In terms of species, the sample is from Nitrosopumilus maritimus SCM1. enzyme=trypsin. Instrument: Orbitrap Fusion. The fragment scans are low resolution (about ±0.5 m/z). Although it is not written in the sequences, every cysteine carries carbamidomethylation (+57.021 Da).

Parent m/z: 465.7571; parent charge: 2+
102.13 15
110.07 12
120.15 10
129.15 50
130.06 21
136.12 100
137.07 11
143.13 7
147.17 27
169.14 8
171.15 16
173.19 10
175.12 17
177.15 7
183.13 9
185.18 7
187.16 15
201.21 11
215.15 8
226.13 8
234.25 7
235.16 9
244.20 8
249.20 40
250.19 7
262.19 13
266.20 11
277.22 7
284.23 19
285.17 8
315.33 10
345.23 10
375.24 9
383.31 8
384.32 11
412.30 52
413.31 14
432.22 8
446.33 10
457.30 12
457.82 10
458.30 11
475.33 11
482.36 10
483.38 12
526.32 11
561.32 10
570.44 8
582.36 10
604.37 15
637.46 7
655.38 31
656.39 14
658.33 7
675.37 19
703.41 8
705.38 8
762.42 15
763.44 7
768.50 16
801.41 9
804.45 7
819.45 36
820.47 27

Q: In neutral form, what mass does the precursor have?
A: 929.500 Da, where the mass equals 2 times (m/z − 1.00728).

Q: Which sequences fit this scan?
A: EGYVVVHK
Conf.: 99%
Next best: -

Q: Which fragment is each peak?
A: 136.12 imm(Y); 129.15 y1-H2O; 147.17 y1; 284.23 y2; 187.16 b2; 102.13 a1; 110.07 imm(H); 266.20 y2-H2O; 482.36 y4; 801.41 y7; 383.31 y3; 169.14 b2-H2O

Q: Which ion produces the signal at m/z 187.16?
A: Peak at m/z 187.16, assigned b2: the first 2 residues (EG), charge 1+.

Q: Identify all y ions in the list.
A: y1, y2, y3, y4 and y7.